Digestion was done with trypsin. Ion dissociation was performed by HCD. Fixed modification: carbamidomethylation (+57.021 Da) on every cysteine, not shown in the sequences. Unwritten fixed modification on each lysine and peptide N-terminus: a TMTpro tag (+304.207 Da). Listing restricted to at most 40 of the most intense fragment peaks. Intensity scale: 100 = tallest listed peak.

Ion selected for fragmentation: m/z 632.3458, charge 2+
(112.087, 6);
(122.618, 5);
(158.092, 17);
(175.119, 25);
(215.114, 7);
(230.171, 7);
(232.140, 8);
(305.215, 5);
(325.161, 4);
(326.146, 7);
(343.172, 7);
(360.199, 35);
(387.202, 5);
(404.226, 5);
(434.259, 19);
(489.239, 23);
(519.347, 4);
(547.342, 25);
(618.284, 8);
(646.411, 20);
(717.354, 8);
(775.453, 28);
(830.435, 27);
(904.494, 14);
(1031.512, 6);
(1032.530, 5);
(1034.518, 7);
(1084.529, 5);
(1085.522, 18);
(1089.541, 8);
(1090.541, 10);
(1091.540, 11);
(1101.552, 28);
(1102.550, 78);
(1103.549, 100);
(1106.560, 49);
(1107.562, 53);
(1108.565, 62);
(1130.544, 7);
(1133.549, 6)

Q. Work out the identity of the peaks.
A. Imm-R-NH3 = 112.087, y1-NH3 = 158.092, y1 = 175.119, y2-NH3 = 215.114, y2 = 232.140, intact tag = 305.215, y3-NH3 = 343.172, y3 = 360.199, b1 = 434.259, y4 = 489.239, a2 = 519.347, b2 = 547.342, y5 = 618.284, b3 = 646.411, y6 = 717.354, b4 = 775.453, y7 = 830.435, b5 = 904.494

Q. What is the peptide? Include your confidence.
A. ELVEEQGR
P(correct): 0.99

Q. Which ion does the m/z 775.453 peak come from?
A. Ion b4 is the peak at m/z 775.453: the first 4 residues (ELVE), charge 1+.

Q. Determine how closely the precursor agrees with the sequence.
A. Against the calculated m/z of 632.3468, the error is -1.6 ppm.

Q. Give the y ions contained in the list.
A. y1, y2, y3, y4, y5, y6 and y7.

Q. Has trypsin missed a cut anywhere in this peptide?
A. No site was missed.